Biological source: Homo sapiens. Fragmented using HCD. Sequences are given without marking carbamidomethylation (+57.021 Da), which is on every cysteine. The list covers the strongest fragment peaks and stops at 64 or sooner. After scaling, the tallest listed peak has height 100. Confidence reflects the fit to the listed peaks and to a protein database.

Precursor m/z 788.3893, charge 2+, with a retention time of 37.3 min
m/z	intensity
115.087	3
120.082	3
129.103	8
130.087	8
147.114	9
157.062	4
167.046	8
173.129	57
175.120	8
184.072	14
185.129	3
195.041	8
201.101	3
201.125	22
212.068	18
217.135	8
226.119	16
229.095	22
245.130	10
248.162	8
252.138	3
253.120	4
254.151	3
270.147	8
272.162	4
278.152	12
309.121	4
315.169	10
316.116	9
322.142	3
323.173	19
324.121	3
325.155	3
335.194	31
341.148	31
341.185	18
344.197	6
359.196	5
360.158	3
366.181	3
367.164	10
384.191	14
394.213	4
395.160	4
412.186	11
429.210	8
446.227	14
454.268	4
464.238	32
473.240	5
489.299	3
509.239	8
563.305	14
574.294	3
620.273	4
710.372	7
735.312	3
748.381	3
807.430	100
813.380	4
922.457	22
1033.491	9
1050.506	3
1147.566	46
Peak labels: 147.11 y1; 248.16 y2; 335.19 y3; 464.24 y4; 563.31 y5; 710.37 y6; 807.43 y7; 922.46 y8; 1050.51 y9; 1147.57 y10; 574.29 y10(2+); 201.13 b2; 315.17 b3; 429.21 b4; 129.10 y1-18; 130.09 y1-17; 446.23 y4-18; 1033.49 y9-17; 412.19 b4-17; 509.24 b5-17; 173.13 a2; 201.10 internal NN-28; 217.14 internal PF-28; 226.12 internal PQ; 229.10 internal NN; 245.13 internal PF; 341.15 internal PQD; 344.20 internal PFV; 360.16 internal DPF; 473.24 internal PFVE; 120.08 imm F
Shortlist:
- SLNNPQDPFVESTK [99%]
Elemental formula: C68H106N18O25 | Monoisotopic mass: 1574.7577 Da | Mass error: +4.1 ppm | Explained intensity: 71% | From protein: Cytochrome P450 3A5 (CYP3A5, P20815) | Species: Homo sapiens | Neutral mass: 1574.764 Da